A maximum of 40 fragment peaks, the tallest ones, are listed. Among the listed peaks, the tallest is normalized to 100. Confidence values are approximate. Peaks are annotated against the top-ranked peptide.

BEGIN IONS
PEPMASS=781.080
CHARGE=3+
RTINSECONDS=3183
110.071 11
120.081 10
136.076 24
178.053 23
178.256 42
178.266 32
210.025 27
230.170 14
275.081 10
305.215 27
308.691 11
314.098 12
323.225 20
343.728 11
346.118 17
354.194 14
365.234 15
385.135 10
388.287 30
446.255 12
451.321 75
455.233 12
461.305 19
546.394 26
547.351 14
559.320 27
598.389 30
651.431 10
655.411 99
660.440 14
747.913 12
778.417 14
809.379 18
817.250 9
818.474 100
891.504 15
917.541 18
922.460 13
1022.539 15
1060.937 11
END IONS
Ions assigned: 451.321: y1+ +K(tmtpro), 598.389: y2+ +F, 655.411: y3+ +G, 818.474: y4+ +Y, 917.541: y5+ +V, 546.394: b2+ +IK(tmtpro), 660.440: b3+ +N, 891.504: b5+ +C(cam)A, 446.255: b5++, 1022.539: b6+ +M, 275.081: internal-NC(cam), 346.118: internal-NC(cam)A, 547.351: internal-K(tmtpro)N, 778.417: internal-K(tmtpro)NC(cam)A, 120.081: imm(F), 136.076: imm(Y), 305.215: intact tag
Match: IK(tmtpro)NC(cam)AMADESVYGFK(tmtpro) (prob. 99%)
Formula: C91[13C]14H167N21[15N]4O30S2 | Calculated monoisotopic mass: 2340.2103 Da | Explained intensity: 57% | Backbone bonds with an ion: 9 of 14 | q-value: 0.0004 | From protein: Titin (Ttn, A2ASS6) | Residues: 2772-2786 | Neutral mass: 2340.218 Da

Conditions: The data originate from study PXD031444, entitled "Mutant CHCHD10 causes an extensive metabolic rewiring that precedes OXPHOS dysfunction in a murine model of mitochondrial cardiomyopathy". Source species: Mus musculus. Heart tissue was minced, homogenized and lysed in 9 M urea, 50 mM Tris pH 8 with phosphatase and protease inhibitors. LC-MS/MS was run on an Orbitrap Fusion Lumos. Recorded for this sample: material: heart. Enzyme: trypsin. Recorded with HCD fragmentation (instrument: Orbitrap Fusion Lumos).